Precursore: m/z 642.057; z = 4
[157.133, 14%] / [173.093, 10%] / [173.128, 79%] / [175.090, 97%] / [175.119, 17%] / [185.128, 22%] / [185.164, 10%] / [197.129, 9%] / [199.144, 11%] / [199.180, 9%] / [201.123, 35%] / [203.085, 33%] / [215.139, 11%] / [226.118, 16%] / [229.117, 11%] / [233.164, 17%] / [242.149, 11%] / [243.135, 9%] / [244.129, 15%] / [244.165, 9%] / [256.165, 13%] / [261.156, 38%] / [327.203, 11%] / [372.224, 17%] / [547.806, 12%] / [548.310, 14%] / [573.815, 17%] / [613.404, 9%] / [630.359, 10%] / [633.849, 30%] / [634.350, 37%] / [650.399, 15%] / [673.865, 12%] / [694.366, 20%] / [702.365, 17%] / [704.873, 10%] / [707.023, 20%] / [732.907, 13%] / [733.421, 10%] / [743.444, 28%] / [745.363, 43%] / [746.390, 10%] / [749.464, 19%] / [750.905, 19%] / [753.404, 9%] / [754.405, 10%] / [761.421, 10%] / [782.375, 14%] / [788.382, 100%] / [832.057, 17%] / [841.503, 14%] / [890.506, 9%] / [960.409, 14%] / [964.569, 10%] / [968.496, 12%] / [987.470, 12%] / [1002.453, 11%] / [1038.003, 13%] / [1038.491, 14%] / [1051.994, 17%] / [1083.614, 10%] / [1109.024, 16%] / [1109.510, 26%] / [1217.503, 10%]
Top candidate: AMEDAIREMDGAEFGDRPITVNK (0.90)
Matched intensity: 35%; Bonds covered: 8 of 22; Residues the ladder does not order: A5-D10, A12-E13, F14-V21, N22-K23
Peak identities:
| m/z | ion |
|---|---|
| 788.382 | y21^3 |
| 175.090 | a2 |
| 745.363 | y20^3 |
| 261.156 | y2 |
| 203.085 | b2 |
| 707.023 | y19^3 |
| 573.815 | y10^2 |
| 832.057 | y22^3 |
| 702.365 | y13^2 |
| 1109.024 | y20-NH3^2 |
| 244.129 | y2-NH3 |
| 673.865 | y12^2 |
| 327.203 | y6-H2O^2 |

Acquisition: Organism: Nicotiana benthamiana. The study asks how TOR kinase regulates the chloroplast ppGpp synthase RSH3. Proteomic runs in Nicotiana benthamiana leaves test proximity labelling of proteins by TurboID-LST8 against a TurboID-YFP control (with or without co-expressed RSH3-GFP, 30 min or 2 h biotin). They also map phosphosites on immunoprecipitated RSH3 N-terminal region-GFP after TOR inhibition with AZD-8055 or a mock control. Experimental condition: material: leaf; treatment: AZD-8055 (TOR inhibitor); dose: 10 µM. Proteins were subjected to digestion with trypsin. Run on Q Exactive, fragmented with HCD.